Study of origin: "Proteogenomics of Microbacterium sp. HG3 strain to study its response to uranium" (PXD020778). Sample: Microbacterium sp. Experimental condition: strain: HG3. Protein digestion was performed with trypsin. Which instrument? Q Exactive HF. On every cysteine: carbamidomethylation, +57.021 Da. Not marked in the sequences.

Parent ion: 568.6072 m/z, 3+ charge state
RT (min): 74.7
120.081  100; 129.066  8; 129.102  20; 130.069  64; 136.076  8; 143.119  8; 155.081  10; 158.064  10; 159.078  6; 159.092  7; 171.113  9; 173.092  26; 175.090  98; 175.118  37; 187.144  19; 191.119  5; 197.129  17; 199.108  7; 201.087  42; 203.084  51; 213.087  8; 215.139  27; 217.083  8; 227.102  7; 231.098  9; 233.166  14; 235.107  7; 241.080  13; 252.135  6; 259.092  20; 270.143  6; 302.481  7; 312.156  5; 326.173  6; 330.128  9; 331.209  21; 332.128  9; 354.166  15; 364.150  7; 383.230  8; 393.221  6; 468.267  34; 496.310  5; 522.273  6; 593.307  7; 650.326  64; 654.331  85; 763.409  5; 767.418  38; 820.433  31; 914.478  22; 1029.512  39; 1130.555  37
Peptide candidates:
- MAEELTDFLGEHGVR (prob. 0.99)
Modifications: none
Elemental formula: C73H114N20O25S
Theoretical neutral mass: 1702.7985 Da
Error: +0.8 ppm
Share of listed intensity explained: 69%
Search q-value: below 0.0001
Fragment annotation:
| m/z | ion |
|---|---|
| 120.081 | imm. F |
| 143.119 | internal-LG-CO |
| 171.113 | internal-LG |
| 173.092 | internal-AE-CO |
| 175.090 | a(2) |
| 175.118 | y(1) |
| 187.144 | internal-LT-CO |
| 197.129 | internal-LT-H2O |
| 201.087 | internal-AE |
| 203.084 | b(2) |
| 215.139 | internal-LT |
| 217.083 | internal-TD |
| 231.098 | internal-EE-CO |
| 241.080 | internal-EE-H2O |
| 259.092 | internal-EE |
| 330.128 | internal-AEE |
| 331.209 | y(3) |
| 332.128 | b(3) |
| 364.150 | internal-TDF |
| 468.267 | y(4) |
| 654.331 | y(6) |
| 767.418 | y(7) |
| 914.478 | y(8) |
| 1029.512 | y(9) |
| 1130.555 | y(10) |